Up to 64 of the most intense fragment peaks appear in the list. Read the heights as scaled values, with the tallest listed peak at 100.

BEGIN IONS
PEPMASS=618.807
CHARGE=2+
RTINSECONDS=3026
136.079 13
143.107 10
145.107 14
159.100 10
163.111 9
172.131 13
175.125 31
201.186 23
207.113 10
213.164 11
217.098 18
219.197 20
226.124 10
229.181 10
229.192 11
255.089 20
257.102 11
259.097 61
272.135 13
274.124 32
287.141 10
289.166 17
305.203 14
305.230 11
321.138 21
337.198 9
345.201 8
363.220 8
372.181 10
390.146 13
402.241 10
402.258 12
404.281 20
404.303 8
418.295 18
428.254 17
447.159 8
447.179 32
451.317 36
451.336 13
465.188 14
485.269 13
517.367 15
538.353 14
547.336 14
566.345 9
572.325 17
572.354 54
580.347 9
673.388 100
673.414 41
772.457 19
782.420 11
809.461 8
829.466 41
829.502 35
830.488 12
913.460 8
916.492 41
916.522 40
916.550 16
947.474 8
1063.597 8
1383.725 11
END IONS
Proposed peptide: (+42.01)-MFSGVTGLINR 99%
Modified residues: acetylation on the N-terminus | Elemental formula: C54H89N15O16S | Calculated monoisotopic mass: 1235.6332 Da | Backbone bonds with an ion: 8 of 10 | Observed mass: 1235.599 Da | Residues the ladder does not order: G7-L8, N10-R11
Fragment assignments: 673.388 y6 | 572.354 y5 | 916.522 y9 | 829.502 y8 | 772.457 y7 | 289.166 y2 | 465.188 b4 | 272.135 y2-NH3 | 390.146 b3-H2O | 402.241 y3 | 337.198 y6++ | 1063.597 y10

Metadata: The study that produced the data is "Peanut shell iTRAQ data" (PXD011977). The material is from Arachis hypogaea. Conditions of this sample: run type: fraction series; material: shell; extract: high-pH reversed-phase peptide fraction; itraq channels: mixed treatment conditions. The protease here was trypsin. Instrument for these spectra: TripleTOF 5600.